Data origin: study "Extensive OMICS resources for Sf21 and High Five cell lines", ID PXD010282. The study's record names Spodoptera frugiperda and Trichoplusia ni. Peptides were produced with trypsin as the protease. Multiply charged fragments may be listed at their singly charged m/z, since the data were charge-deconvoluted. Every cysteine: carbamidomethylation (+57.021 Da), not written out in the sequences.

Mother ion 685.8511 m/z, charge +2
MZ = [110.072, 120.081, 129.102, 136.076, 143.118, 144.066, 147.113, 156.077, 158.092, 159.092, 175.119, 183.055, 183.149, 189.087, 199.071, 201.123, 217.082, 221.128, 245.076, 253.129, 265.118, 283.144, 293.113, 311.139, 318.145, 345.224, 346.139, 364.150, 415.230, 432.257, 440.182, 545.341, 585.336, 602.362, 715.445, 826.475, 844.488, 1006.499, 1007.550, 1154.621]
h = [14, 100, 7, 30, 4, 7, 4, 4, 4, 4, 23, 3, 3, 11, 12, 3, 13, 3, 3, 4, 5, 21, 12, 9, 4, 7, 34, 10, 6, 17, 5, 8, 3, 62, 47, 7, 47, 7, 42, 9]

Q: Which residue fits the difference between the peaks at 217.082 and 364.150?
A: Subtraction gives 147.068, which matches the residue mass of phenylalanine (F) (147.068).

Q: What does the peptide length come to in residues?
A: 12 residues long.

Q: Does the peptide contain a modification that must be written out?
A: No modification to report.

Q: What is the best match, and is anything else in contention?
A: DTFYEIGISGLR
Match confidence: very high

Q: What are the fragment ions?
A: 175.119: y1; 345.224: y3; 432.257: y4; 545.341: y5; 602.362: y6; 715.445: y7; 844.488: y8; 1007.550: y9; 1154.621: y10; 217.082: b2; 364.150: b3; 158.092: y1-NH3; 415.230: y4-NH3; 585.336: y6-NH3; 826.475: y8-H2O; 199.071: b2-H2O; 346.139: b3-H2O; 189.087: a2; 201.123: internal-IS; 265.118: internal-YE-CO; 283.144: internal-FY-CO; 293.113: internal-YE; 311.139: internal-FY; 440.182: internal-FYE; 120.081: imm. F; 136.076: imm. Y

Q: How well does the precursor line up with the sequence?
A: Against the calculated m/z of 685.8512, the error is -0.1 ppm.